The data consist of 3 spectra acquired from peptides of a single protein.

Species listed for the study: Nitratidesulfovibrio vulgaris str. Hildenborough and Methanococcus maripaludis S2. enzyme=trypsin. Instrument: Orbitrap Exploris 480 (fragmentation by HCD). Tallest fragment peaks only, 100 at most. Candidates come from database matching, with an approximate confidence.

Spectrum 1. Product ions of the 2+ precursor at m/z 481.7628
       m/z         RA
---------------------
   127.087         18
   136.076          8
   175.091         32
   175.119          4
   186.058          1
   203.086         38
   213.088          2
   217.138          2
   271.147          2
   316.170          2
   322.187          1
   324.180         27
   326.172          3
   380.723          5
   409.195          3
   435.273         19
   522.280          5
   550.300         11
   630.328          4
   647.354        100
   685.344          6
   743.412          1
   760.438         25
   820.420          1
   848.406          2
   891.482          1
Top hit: AMLPDLFR - confident
Peaks accounted for: 647.354 y5; 203.086 b2; 175.091 a2; 324.180 y5++; 760.438 y6; 435.273 y3; 550.300 y4; 380.723 y6++; 175.119 y1; 630.328 y5-NH3; 326.172 int LPD; 213.088 int PD; 316.170 b3; 322.187 y2; 891.482 y7; 743.412 y6-NH3

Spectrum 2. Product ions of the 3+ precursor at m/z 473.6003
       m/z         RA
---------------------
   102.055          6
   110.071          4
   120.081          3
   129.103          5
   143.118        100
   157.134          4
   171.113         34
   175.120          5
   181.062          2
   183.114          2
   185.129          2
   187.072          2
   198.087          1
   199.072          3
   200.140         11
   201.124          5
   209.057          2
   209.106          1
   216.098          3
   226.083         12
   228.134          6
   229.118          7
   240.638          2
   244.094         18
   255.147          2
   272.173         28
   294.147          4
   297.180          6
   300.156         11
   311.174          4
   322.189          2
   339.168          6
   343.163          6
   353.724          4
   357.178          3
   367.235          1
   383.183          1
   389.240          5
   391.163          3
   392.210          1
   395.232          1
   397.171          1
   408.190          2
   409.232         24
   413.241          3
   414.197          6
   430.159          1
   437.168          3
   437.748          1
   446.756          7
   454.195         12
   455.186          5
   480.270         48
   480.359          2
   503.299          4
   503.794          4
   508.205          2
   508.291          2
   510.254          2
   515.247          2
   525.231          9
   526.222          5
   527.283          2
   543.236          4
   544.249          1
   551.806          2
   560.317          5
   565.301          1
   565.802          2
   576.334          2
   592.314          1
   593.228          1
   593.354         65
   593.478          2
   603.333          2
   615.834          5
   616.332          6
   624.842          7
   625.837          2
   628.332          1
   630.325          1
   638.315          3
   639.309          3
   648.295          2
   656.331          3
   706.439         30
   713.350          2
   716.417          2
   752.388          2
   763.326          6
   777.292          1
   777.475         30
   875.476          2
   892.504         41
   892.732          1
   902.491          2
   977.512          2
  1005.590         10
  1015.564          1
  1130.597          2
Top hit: AVENLDAILAHPR - confident
Peaks accounted for: 143.118 a2; 593.354 y5; 480.270 y4; 892.504 y8; 171.113 b2; 777.475 y7; 706.439 y6; 272.173 y2; 409.232 y3; 244.094 int EN; 226.083 int EN-H2O; 200.140 int NL-CO; 300.156 b3; 1005.590 y9; 446.756 y8++; 229.118 int VE; 624.842 y11++; 102.055 E immonium; 616.332 y11-NH3++; 228.134 int NL; 414.197 b4; 339.168 int ENL-H2O; 343.163 int VEN; 297.180 y5++; 389.240 y7++; 175.120 y1; 560.317 y10++; 615.834 y11-H2O++; 201.124 int VE-CO; 157.134 int AI-CO; 503.299 y9++; 353.724 y6++; 110.071 H immonium; 357.178 int ENL; 216.098 int EN-CO; 413.241 int LDAI; 185.129 int AI; 527.283 b5; 713.350 b7; 255.147 y2-NH3; 1130.597 b11-NH3; 875.476 y8-NH3; 565.802 b11-NH3++; 322.189 int LAH; 187.072 int DA; 576.334 y5-NH3; 510.254 b5-NH3; 240.638 y4++; 551.806 y10-NH3++; 397.171 b4-NH3; 209.106 int AH; 565.301 b11-H2O++; 437.748 y8-H2O++; 392.210 y3-NH3

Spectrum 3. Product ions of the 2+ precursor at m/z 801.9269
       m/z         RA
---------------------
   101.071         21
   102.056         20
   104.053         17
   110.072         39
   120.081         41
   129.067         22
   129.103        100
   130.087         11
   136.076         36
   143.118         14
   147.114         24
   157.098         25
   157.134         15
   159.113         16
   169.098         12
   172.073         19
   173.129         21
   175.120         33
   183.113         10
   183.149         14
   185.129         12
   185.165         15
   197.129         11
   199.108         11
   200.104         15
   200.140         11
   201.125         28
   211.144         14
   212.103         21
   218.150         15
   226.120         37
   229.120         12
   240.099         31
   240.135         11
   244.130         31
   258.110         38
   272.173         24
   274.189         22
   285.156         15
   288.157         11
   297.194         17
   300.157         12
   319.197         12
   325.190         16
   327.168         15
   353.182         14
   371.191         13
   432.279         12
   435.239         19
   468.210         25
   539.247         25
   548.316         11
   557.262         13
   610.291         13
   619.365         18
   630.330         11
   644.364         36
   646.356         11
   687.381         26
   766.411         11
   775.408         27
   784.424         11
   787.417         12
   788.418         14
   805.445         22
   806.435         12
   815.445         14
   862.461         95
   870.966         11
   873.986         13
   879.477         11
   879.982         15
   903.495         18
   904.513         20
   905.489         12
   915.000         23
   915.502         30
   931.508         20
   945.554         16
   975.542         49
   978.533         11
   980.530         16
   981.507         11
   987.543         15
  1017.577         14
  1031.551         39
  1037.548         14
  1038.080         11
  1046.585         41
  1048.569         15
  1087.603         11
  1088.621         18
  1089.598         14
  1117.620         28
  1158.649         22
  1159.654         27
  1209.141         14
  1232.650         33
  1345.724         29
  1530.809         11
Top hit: EQLDAAIGWALYPR - confident
Peaks accounted for: 862.461 y7; 975.542 y8; 1046.585 y9; 258.110 b2; 136.076 Y immonium; 175.120 y1; 1232.650 y11; 240.099 b2-H2O; 1345.724 y12; 1117.620 y10; 468.210 b4-H2O; 539.247 b5-H2O; 272.173 y2; 805.445 y6; 101.071 Q immonium; 102.056 a1; 435.239 y3; 619.365 y5; 788.418 y6-NH3; 353.182 b3-H2O; 610.291 b6-H2O; 557.262 b5; 371.191 b3; 300.157 int LDA; 548.316 y4
Probably co-isolated: VGSVTMAQVEEIAALKMPDLTAK (3+), giving 147.114 y1; 157.098 b2; 218.150 y2; 244.130 b3; 319.197 y3; 644.364 y6; 775.408 y7

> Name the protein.
HPCH/HPAI aldolase family protein (DVU_0343, Q72F71, Nitratidesulfovibrio vulgaris).

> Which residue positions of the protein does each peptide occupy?
AMLPDLFR (53-60), EQLDAAIGWALYPR (101-114), AVENLDAILAHPR (158-170).

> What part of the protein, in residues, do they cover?
Covered: 35 of 260 residues = 13%.